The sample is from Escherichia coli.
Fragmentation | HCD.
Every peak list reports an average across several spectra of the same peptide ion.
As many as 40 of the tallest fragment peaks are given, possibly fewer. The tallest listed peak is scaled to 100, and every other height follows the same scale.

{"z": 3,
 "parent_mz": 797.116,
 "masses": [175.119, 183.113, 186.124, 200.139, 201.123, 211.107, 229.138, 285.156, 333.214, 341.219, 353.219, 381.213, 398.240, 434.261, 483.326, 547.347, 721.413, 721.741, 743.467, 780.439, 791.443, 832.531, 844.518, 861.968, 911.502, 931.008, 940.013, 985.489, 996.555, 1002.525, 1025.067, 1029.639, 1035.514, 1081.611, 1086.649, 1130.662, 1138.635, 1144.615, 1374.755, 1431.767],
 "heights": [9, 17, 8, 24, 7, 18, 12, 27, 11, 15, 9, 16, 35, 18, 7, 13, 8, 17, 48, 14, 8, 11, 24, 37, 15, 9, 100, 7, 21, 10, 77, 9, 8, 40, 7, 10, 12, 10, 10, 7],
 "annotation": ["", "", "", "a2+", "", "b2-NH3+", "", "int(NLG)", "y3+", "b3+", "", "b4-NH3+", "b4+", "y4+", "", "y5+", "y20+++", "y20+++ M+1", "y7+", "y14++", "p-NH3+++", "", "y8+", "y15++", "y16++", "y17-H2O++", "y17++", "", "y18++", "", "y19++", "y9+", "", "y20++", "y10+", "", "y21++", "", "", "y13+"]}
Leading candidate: INLGIGVYKDETGK[+57.0215]TPVLTSVK, 30% or INLGIGVYK[+57.0215]DETGKTPVLTSVK, 25% or INLGIGVYKDE[+57.0215]TGKTPVLTSVK, 25% or INLGIGVYKD[+57.0215]ETGKTPVLTSVK, 20%
The fragments leave the site open.
Protein: Aspartate aminotransferase (aspC, P00509) | Location: 29-50